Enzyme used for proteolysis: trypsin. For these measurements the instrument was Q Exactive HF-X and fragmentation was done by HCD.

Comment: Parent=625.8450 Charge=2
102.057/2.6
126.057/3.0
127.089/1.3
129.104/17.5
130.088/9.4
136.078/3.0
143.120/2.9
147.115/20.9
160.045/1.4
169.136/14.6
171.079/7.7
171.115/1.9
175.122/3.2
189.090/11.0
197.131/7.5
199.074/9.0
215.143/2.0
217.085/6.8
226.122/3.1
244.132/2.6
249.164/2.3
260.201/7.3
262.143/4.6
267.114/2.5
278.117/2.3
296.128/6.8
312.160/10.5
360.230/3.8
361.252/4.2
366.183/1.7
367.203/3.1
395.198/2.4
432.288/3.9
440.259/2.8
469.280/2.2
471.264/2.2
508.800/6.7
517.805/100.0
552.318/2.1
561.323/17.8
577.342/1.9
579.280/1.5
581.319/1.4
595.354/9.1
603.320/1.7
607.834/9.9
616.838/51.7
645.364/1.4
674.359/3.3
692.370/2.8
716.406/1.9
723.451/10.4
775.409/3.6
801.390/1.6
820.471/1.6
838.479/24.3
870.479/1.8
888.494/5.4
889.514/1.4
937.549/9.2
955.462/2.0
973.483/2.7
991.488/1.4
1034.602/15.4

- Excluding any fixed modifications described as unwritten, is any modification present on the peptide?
  No, there is none to report.

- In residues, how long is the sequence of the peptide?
  Residues: 11.

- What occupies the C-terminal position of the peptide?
  It is lysine (K).

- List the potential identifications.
  ESPVDKYATLK
Confidence: 0.99
Alternatives: none close

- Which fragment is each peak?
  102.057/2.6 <a1+>
126.057/3.0 <?>
127.089/1.3 <?>
129.104/17.5 <y1-H2O+>
130.088/9.4 <y1-NH3+>
136.078/3.0 <imm. Y>
143.120/2.9 <?>
147.115/20.9 <y1+>
160.045/1.4 <?>
169.136/14.6 <internal PV-CO>
171.079/7.7 <?>
171.115/1.9 <?>
175.122/3.2 <?>
189.090/11.0 <a2+>
197.131/7.5 <internal PV>
199.074/9.0 <b2-H2O+>
215.143/2.0 <internal TL>
217.085/6.8 <b2+>
226.122/3.1 <?>
244.132/2.6 <internal DK>
249.164/2.3 <?>
260.201/7.3 <y2+>
262.143/4.6 <?>
267.114/2.5 <?>
278.117/2.3 <?>
296.128/6.8 <b3-H2O+>
312.160/10.5 <internal PVD>
360.230/3.8 <?>
361.252/4.2 <y3+>
366.183/1.7 <?>
367.203/3.1 <?>
395.198/2.4 <b4-H2O+>
432.288/3.9 <y4+>
440.259/2.8 <internal PVDK>
469.280/2.2 <y8++>
471.264/2.2 <?>
508.800/6.7 <y9-H2O++>
517.805/100.0 <y9++>
552.318/2.1 <y10-H2O++>
561.323/17.8 <y10++>
577.342/1.9 <y5-H2O+>
579.280/1.5 <?>
581.319/1.4 <?>
595.354/9.1 <y5+>
603.320/1.7 <internal PVDKY>
607.834/9.9 <?>
616.838/51.7 <precursor-H2O++>
645.364/1.4 <?>
674.359/3.3 <internal PVDKYA>
692.370/2.8 <?>
716.406/1.9 <?>
723.451/10.4 <y6+>
775.409/3.6 <?>
801.390/1.6 <b7-H2O+>
820.471/1.6 <y7-H2O+>
838.479/24.3 <y7+>
870.479/1.8 <?>
888.494/5.4 <?>
889.514/1.4 <?>
937.549/9.2 <y8+>
955.462/2.0 <?>
973.483/2.7 <b9-H2O+>
991.488/1.4 <b9+>
1034.602/15.4 <y9+>

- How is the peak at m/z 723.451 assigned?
  m/z 723.451 = y6+; the last 6 residues (KYATLK), charge 1+.

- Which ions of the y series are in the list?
  y1, y2, y3, y4, y5, y6, y7, y8, y9 and y10.

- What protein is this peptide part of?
  Catalase (CNY62_08545, A0A1D2LC32, Brochothrix thermosphacta), residues 395 to 405 (shared; other genes: 1).

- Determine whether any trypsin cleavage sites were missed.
  1, namely after K6.